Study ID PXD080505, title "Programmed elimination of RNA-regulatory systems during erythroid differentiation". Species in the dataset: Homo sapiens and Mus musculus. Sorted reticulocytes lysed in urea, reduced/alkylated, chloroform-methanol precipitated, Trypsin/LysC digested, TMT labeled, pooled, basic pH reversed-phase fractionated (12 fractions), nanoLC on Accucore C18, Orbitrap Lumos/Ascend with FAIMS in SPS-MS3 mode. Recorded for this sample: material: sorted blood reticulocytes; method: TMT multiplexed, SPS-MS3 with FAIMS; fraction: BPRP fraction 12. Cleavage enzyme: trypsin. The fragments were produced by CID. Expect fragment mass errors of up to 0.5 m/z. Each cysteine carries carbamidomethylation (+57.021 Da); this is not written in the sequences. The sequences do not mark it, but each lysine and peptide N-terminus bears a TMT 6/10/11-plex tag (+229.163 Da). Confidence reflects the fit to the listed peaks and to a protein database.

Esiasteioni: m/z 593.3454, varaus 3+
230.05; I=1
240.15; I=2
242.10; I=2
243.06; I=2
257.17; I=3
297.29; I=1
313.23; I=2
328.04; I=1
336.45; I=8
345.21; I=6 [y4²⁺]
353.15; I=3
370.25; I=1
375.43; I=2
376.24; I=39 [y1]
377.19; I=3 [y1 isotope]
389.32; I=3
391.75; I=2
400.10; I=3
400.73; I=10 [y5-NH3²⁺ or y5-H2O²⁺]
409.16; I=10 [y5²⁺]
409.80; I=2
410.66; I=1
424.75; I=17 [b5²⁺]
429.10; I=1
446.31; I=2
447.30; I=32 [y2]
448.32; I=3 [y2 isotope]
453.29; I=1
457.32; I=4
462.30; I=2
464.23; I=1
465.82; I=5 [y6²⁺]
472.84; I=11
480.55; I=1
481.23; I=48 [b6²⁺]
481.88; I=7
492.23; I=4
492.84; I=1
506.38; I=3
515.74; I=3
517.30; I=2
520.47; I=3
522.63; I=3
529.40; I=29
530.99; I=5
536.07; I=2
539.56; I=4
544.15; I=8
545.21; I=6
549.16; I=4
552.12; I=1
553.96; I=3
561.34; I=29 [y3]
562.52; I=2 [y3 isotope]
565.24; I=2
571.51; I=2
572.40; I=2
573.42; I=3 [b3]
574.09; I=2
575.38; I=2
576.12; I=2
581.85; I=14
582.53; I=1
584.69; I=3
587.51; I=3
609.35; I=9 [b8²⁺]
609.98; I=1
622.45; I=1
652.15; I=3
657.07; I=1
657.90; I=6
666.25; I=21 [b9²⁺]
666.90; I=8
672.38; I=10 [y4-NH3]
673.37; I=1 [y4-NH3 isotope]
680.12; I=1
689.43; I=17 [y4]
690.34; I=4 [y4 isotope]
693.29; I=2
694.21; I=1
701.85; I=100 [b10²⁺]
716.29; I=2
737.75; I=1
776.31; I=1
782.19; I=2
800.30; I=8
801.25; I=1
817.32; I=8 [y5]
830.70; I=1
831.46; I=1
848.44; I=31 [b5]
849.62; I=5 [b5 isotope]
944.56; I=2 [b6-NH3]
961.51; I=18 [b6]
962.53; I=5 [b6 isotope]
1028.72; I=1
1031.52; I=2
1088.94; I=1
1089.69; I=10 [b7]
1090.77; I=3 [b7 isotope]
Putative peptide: ETLQFLQQNAK
Est. probability: 99%
Chemical formula: C74[13C]8H134N18[15N]2O23; Mass error: +0.2 ppm; Intensity explained: 66%; Bond coverage: 7 of 10; Organism: Mus musculus